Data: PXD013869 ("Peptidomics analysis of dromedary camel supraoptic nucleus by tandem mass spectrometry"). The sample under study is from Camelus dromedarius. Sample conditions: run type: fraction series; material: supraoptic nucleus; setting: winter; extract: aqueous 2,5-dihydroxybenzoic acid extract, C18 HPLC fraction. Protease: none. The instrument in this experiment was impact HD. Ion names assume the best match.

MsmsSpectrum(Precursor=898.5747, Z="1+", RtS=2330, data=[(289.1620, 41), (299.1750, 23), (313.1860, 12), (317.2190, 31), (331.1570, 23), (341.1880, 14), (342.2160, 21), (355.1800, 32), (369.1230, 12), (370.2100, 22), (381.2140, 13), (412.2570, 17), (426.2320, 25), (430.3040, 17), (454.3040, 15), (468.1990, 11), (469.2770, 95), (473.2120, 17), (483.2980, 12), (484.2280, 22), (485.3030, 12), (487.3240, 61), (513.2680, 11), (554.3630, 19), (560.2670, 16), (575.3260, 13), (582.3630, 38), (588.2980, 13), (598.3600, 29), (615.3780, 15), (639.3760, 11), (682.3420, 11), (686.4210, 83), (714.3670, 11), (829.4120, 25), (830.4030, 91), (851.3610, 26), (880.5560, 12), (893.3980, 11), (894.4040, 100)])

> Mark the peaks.
y3 +GKL 317.22
y4 +I 430.30
y5 +G 487.32
y6 +Q 615.38
y7 +A 686.42
b4 412.26
b5 +G 469.28
b6 +I 582.36
b7 +G 639.38
y6-NH3 598.36
a6 554.36
precursor-H2O 880.56
int. IAQ 313.19
int. IAQG 370.21

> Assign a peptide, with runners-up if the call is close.
VIAQGIGKL
Assignment confidence: very strong, 99%

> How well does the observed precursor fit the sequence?
The theoretical value, m/z 898.5720, yields a relative error of +3.0 ppm.

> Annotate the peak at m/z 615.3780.
You are looking at y6 at m/z 615.3780, which corresponds to the last 6 residues (QGIGKL), charge 1+.

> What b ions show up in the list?
b4, b5, b6 and b7.

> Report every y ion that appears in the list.
y3, y4, y5, y6 and y7.